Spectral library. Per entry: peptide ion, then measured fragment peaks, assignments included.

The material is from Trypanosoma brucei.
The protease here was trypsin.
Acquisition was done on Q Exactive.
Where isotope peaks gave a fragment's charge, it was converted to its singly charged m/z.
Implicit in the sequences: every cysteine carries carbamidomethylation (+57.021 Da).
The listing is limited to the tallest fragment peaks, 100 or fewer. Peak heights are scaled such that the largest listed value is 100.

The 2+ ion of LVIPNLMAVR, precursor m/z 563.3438
101.0715 4
102.0557 3
104.0534 6 imm(M)
110.0719 5
120.0813 49
129.1027 10
130.0656 5
130.0866 4
136.0760 12
141.1024 2
143.0818 1
143.1183 2
147.1131 7
157.1340 5
158.0927 2 y1-NH3
159.0919 3
169.0971 2
169.1334 1
171.0764 2
173.1287 2
175.1194 13 y1
183.1133 6
183.1499 3
185.1290 7
185.1652 25 a2
186.0879 1
197.1288 2
199.1810 4
200.1397 3
201.1240 6
211.1083 2
211.1448 2
212.1036 7
213.1601 37 b2
214.1191 3
215.1393 2
217.0984 6
217.1350 1
219.0795 1
221.1284 2
227.1758 3
228.1341 2
229.1175 4
233.1656 1
234.1243 5
245.0932 4
245.1277 2
246.1819 2
249.1222 1
249.1600 3
251.1030 5
262.1192 18
284.1258 3
294.1816 2
325.1873 3 int. IPN
326.2434 2 b3
327.2030 3
345.2252 3 y3
357.2500 1
358.1803 4
358.7221 2
364.1668 2
391.2353 1
448.2352 1
458.3085 2
471.2617 4
476.2661 5 y4
488.2823 2
516.2950 18
527.2632 1 int. PNLMA
559.3215 7
571.3973 1
589.3478 5 y5
615.3621 6
652.4358 9
658.3876 2
677.8820 1
678.3771 1
681.3198 2
688.3583 2
703.3917 9 y6
716.4403 12
728.4468 4
771.4678 2
781.4622 1 b7
783.4220 2 y7-NH3
799.5181 3
800.4456 100 y7
837.4779 1
842.4873 9
847.4712 2
849.4905 3
863.4947 2
913.5309 18 y8
941.5479 3
967.5985 2
1012.5866 1
1095.6493 3
1206.6958 3
1469.7773 3
Probability correct: 0.99

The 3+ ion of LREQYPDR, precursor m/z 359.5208
101.0715 2 imm(Q)
102.0555 4 imm(E)
110.0717 6
112.0874 3 imm(R-NH3)
113.0715 1
115.0867 2
116.0709 3
119.0495 5
120.0812 2
129.0661 2
129.1024 9
130.0864 3
135.0681 2
136.0759 99 imm(Y)
147.1129 3
157.0972 4
157.1088 2 y1-H2O
158.0914 4 y1-NH3
175.1191 51 y1
185.0902 2 int. PD-CO
193.0497 4
194.1031 17 y3++
204.1383 1
208.6345 6
213.0864 3 int. PD
223.1072 3
225.0982 1
230.1124 2
231.0974 1
240.0980 1
247.1083 1
250.1529 4
253.1658 12 b2-NH3
270.1926 6 b2
272.1716 5
273.1194 5 y2-NH3
286.1528 1 int. RE
290.1454 18 y2
303.1792 2
309.1751 2
327.1663 1
331.6842 5
363.5252 1
369.1875 2 y3-H2O
370.1714 7 y3-NH3
371.2401 4 a3
382.2110 1 b3-NH3
387.1986 100 y3
399.2345 11 b3
414.2083 2 int. REQ
415.1943 1
416.2632 12
431.2823 1
442.2031 2
473.2617 2
482.2279 1
488.3027 5
499.2987 12 a4
500.2867 15
509.2831 1 b4-H2O
510.2671 5 b4-NH3
514.2419 3
527.2939 36 b4
528.2819 32
532.2504 3 y4-H2O
550.2638 6 y4
559.3378 2
560.3391 4
616.3600 6
617.3628 14
618.3297 2
627.3278 5
645.3351 18
662.3597 8 a5
663.3491 7
690.3546 2 b5
691.3462 2
964.4566 2
1070.5444 3
1088.5627 2
Probability correct: 0.99

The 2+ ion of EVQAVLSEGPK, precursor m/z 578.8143
101.0715 33 imm(Q)
102.0555 10 a1
110.0717 19
120.0811 35
127.0869 2
129.0663 7
129.1026 27 y1-H2O
130.0652 10
130.0865 7 y1-NH3
136.0758 48
143.1181 100
147.0766 4
147.1129 15 y1
155.0816 7
156.1022 2
157.0972 2
158.0918 3
159.0767 5
159.0917 7
167.0551 2
171.1130 33
172.0541 3
172.1077 3
173.1291 7
175.1192 29
177.1023 37
181.0974 3
183.0771 8
183.1130 35
185.1653 7
186.0878 2
187.0715 5
193.0972 18
200.1030 10
201.1236 53 a2
205.0972 19
207.1127 2
210.0252 4
210.1239 7
211.1080 21 b2-H2O
213.1600 4
221.0925 7
226.1550 5 y2-H2O
228.1345 9
229.1179 9 b2
238.1181 11
244.1656 20 y2
246.1559 5
247.1074 5
251.1028 10
262.1185 18
295.1465 5
299.1706 4 int. VQA
301.1875 36 y3
311.1348 6
312.1777 4
323.1427 5
323.2089 5
332.1939 4
339.1665 60 b3-H2O
341.2188 20
351.2023 4
357.1787 7 b3
366.1827 7
394.1726 2
397.1865 5
410.2055 27 b4-H2O
414.1994 5
423.2019 2
428.2137 4 b4
430.2306 8 y4
468.2265 3
476.2219 3
516.2668 6
517.2634 50 y5
560.2782 18
569.7991 3
586.3209 2
600.3064 7
603.2952 8
617.3259 86
630.3470 83 y6
659.3460 4
660.3201 55
674.3739 3
729.4144 52 y7
731.3588 73
768.3378 3
800.4517 63 y8
822.4017 4
845.4614 3
894.4179 8
910.5010 51 y9-H2O
911.4834 24 y9-NH3
928.5123 25 y9
951.4450 29
953.4413 4
967.5213 74
1017.5330 2
1364.7451 3
Probability correct: 0.99